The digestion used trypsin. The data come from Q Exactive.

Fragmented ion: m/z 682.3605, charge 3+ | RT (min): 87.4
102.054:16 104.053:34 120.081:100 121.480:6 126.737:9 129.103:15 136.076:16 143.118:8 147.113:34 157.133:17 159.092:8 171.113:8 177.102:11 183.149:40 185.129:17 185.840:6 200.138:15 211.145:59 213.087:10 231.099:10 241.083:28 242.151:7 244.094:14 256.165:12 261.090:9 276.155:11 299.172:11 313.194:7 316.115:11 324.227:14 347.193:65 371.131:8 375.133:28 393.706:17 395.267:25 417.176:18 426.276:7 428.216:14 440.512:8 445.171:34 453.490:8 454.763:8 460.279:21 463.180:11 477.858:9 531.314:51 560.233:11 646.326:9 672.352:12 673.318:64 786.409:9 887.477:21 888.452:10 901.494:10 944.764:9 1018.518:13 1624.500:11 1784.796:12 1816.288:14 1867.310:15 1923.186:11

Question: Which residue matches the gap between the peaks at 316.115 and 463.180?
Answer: The match is phenylalanine (F): gap 147.065, residue mass 147.068.

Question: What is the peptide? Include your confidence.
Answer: EEGFPLIAAVMENIAIAEK - 99%

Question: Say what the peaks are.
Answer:
y1	147.113
y2	276.155
y3	347.193
y4	460.279
y5	531.314
y8	887.477
y9	1018.518
b3	316.115
b4	463.180
b5	560.233
b6	673.318
b7	786.409
y1-H2O	129.103
b2-H2O	241.083
b4-H2O	445.171
a1	102.054
a2	231.099
int. AV-CO	143.118
int. IA-CO	157.133
int. AV	171.113
int. PL-CO	183.149
int. IA	185.129
int. PL	211.145
int. AAV	242.151
int. EN	244.094
int. IAA	256.165
int. ME	261.090
int. NIA	299.172
int. PLI	324.227
int. MEN	375.133
int. PLIA	395.267
int. ENIA	428.216
imm. M	104.053
imm. F	120.081

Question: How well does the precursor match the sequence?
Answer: The calculated m/z equals 682.3590; accordingly, the error equals +2.2 ppm.

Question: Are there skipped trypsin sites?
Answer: Zero.

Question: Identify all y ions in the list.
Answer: y1, y2, y3, y4, y5, y8 and y9.

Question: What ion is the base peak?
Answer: It is imm. F at m/z 120.081: the immonium ion of phenylalanine.